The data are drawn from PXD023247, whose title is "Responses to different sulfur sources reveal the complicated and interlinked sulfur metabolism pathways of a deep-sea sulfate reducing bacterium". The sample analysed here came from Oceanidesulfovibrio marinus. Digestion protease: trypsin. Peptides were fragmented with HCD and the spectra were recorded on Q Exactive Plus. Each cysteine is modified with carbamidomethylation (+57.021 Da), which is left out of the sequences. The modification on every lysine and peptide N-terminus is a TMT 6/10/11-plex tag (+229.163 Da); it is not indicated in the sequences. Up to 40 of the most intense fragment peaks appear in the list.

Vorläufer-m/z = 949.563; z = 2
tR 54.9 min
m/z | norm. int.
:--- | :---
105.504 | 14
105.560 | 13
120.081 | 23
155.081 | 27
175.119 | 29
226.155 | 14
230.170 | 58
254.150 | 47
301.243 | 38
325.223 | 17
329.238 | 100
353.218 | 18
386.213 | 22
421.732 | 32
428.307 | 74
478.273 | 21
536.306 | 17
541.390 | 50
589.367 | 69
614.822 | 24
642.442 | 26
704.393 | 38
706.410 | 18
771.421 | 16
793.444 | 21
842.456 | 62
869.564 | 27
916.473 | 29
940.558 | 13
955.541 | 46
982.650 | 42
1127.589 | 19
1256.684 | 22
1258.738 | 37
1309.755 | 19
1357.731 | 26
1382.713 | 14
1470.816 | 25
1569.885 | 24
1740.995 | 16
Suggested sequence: VVLTGGLLPDDISLTR
Match confidence: 0.99
Other possibilities: nothing close
Formula: C82[13C]4H149N20[15N]O26
Cleavages seen: 9 of 15
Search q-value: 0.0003
Observed mass: 1897.111 Da
Explained peaks: 175.12: y1, 230.17: tag ion, 301.24: a1, 329.24: b1, 428.31: b2, 541.39: b3, 589.37: y5, 642.44: b4, 704.39: y6, 869.56: b7, 916.47: y8, 940.56: precursor-H2O^2, 982.65: b8, 1256.68: y12, 1309.76: b11, 1357.73: y13, 1470.82: y14, 1569.89: y15